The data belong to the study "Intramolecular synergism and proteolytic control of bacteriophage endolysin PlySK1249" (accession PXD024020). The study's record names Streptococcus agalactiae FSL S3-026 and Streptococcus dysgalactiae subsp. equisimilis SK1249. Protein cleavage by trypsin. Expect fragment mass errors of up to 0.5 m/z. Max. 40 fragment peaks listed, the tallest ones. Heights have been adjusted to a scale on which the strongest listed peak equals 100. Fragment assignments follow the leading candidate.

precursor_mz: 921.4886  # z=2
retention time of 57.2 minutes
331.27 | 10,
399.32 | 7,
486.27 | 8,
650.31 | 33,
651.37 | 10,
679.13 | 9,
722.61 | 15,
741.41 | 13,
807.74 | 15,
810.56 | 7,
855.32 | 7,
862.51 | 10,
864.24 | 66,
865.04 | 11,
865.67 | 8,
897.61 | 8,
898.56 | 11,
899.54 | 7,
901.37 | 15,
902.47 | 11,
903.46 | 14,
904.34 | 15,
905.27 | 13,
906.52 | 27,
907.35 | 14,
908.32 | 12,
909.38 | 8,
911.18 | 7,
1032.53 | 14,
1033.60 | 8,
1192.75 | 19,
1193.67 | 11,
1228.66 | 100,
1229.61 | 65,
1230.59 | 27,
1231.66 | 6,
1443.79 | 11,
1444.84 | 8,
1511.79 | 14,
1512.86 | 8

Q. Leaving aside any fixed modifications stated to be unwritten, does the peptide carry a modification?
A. No modification to report.

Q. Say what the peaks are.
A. y3 at 331.27 | y6 at 650.31 | y8 at 862.51 | y10 at 1032.53 | y12 at 1228.66 | y13++ at 679.13 | y14 at 1443.79 | y14++ at 722.61 | y16++ at 807.74 | y17++ at 864.24 | b4 at 399.32 | b5 at 486.27 | b8 at 810.56 | b12 at 1192.75 | b15 at 1511.79 | y9-H2O at 901.37 | b9-NH3 at 906.52 | y6 isotope at 651.37 | b9-NH3 isotope at 907.35 | y10 isotope at 1033.60 | b12 isotope at 1193.67 | y12 isotope at 1229.61 | y14 isotope at 1444.84 | b15 isotope at 1512.86

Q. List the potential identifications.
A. DLGISKPVLGPDGFDSPK
Confidence: secure
Other possibilities: none in contention

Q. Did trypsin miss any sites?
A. None.